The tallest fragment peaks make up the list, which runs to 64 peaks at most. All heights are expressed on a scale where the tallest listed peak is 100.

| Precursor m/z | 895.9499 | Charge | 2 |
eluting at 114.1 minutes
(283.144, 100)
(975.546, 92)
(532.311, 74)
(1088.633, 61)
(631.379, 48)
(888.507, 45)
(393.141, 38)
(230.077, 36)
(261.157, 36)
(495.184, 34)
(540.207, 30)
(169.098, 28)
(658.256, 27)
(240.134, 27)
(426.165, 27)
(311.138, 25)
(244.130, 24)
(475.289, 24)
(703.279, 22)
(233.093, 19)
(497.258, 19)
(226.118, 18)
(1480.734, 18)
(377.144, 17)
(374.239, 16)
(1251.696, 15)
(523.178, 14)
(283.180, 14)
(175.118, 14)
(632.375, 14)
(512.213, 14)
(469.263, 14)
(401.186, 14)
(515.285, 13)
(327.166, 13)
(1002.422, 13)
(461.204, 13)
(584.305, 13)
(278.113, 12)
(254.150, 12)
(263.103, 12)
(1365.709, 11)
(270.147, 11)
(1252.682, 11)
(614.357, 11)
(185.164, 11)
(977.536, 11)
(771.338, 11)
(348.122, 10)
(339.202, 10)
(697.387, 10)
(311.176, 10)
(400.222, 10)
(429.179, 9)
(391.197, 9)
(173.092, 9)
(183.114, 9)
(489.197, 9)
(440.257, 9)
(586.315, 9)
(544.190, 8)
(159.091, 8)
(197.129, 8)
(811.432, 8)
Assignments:
230.077  DN internal
244.130  y2-NH3
261.157  y2
263.103  FD internal
278.113  NY internal
283.144  a2
311.138  b2
374.239  y3
377.144  FDN internal
391.197  NYL internal
393.141  DNY internal
426.165  b3
475.289  y4
512.213  a4
515.285  y5-NH3
523.178  b4-NH3
532.311  y5
540.207  b4
614.357  y6-NH3
631.379  y6
703.279  b5
888.507  y9
975.546  y10
1088.633  y11
1251.696  y12
Peptide call: YFDNYLSGSIVGTLNK
ID confidence: 99%
Close rivals: none in contention
Calculated monoisotopic mass: 1789.8887 Da; Precursor error: -1.9 ppm; Share of listed intensity explained: 61%; Backbone bonds with an ion: 11 of 15; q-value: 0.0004; Source protein: Surface antigen domain-containing protein (Rmet_4756, Q1LE08); Protein positions: 30-45; Protein's organism: Cupriavidus metallidurans; Precursor neutral mass: 1789.885 Da; Specificity: one end was not made by the enzyme; Residues whose order the peaks leave open: Y1-F2, G8-I10, N15-K16

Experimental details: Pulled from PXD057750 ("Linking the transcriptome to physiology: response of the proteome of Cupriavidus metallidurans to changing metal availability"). Sample from Cupriavidus metallidurans CH34. Conditions of this sample: medium: Tris-buffered mineral salt medium with sodium gluconate. For digestion, trypsin was used. Spectra from Orbitrap Exploris 480, fragmentation method HCD.